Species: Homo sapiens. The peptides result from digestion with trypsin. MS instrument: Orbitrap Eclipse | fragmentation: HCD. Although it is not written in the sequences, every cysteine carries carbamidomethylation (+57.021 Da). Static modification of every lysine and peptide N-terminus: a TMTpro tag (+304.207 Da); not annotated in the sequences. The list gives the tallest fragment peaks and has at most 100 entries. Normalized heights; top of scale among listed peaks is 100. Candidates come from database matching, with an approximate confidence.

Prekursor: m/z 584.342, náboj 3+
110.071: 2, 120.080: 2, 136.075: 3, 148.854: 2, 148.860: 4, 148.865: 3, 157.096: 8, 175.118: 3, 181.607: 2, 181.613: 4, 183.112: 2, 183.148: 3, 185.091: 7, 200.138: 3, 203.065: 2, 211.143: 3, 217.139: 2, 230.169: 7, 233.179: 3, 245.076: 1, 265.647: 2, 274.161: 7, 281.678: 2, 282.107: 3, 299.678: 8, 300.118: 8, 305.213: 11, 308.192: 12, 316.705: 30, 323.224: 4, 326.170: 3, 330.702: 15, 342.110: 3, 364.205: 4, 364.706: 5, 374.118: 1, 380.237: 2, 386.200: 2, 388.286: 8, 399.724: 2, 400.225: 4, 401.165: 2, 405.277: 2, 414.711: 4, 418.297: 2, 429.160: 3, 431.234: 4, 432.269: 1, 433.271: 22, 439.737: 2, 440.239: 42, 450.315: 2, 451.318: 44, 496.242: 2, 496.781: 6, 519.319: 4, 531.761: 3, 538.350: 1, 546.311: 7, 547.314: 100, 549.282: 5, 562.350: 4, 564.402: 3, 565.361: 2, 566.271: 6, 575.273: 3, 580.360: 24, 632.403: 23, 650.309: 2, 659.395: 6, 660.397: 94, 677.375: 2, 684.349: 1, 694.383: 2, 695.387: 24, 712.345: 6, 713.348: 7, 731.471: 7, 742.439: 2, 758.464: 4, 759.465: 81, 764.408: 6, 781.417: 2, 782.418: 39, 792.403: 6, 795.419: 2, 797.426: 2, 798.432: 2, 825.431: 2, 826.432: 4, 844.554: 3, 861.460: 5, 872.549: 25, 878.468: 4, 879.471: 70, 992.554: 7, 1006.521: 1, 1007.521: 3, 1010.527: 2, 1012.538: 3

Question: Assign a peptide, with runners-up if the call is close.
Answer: QNIVLPSDEK (99%)

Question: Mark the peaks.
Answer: 157.096 is int PS-CO, 183.148 is int LP-CO, 185.091 is int PS, 203.065 is int SD, 211.143 is int LP, 245.076 is int DE, 281.678 is y2-H2O++, 282.107 is int PSD-H2O, 300.118 is int PSD, 305.213 is intact tag, 405.277 is a1, 429.160 is int PSDE, 431.234 is y5-H2O++, 433.271 is b1, 440.239 is y5++, 451.318 is y1, 496.781 is y6++, 519.319 is a2, 546.311 is y7++, 547.314 is b2, 562.350 is y2-H2O, 580.360 is y2, 632.403 is a3, 660.397 is b3, 677.375 is y3-H2O, 695.387 is y3, 731.471 is a4, 742.439 is b4-NH3, 759.465 is b4, 764.408 is y4-H2O, 782.418 is y4, 844.554 is a5, 861.460 is y5-H2O, 872.549 is b5, 879.471 is y5, 992.554 is y6

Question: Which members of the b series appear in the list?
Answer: b1, b2, b3, b4 and b5.